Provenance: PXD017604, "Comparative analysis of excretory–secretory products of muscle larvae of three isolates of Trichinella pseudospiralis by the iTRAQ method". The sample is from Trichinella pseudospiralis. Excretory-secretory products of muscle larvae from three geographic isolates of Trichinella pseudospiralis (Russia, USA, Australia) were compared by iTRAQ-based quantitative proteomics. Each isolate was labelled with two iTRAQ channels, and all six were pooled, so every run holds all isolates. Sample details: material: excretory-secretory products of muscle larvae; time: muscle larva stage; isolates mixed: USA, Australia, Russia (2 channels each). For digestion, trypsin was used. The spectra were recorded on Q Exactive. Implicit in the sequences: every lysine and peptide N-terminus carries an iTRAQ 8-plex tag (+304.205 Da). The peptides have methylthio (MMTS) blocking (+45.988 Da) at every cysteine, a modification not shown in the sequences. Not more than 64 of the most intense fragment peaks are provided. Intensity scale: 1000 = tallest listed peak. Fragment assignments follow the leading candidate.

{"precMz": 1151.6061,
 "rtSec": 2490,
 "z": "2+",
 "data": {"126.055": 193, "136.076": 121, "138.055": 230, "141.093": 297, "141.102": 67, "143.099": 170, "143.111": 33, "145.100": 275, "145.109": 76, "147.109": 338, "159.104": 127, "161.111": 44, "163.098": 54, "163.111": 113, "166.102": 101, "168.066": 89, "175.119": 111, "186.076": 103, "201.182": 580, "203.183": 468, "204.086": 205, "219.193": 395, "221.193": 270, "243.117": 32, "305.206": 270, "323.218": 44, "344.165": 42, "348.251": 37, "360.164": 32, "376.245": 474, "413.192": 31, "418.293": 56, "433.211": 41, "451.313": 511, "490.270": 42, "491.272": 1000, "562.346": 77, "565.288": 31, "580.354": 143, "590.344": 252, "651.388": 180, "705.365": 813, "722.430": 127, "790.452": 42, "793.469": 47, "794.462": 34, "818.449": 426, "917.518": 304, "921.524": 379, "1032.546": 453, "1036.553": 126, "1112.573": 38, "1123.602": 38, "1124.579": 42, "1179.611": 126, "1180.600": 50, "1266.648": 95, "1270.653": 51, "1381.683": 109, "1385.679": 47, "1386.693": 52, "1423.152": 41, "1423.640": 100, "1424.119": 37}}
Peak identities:
* 451.313 = y1 +K
* 580.354 = y2 +E
* 651.388 = y3 +A
* 722.430 = y4 +A
* 793.469 = y5 +A
* 921.524 = y7 +GA
* 1036.553 = y8 +N(+0.98)
* 1123.602 = y9 +S
* 1270.653 = y10 +F
* 1385.679 = y11 +D
* 376.245 = b1 +A
* 491.272 = b2 +D
* 590.344 = b3 +V
* 705.365 = b4 +D
* 818.449 = b5 +L
* 917.518 = b6 +V
* 1032.546 = b7 +D
* 1179.611 = b8 +F
* 1266.648 = b9 +S
* 1381.683 = b10 +N(+0.98)
* 348.251 = a1
* 562.346 = a3
* 790.452 = a5
* 1386.693 = y11 isotope
Putative peptide: ADVDLVDFSN(+0.98)GAAAAEK, probability 99%
Modified residues: deamidation on N10 | Theoretical neutral mass: 2301.1950 Da | Precursor error: +1.2 ppm | Matched intensity: 52% | Measured neutral mass: 2301.198 Da | Order not shown by the fragments: G11-A12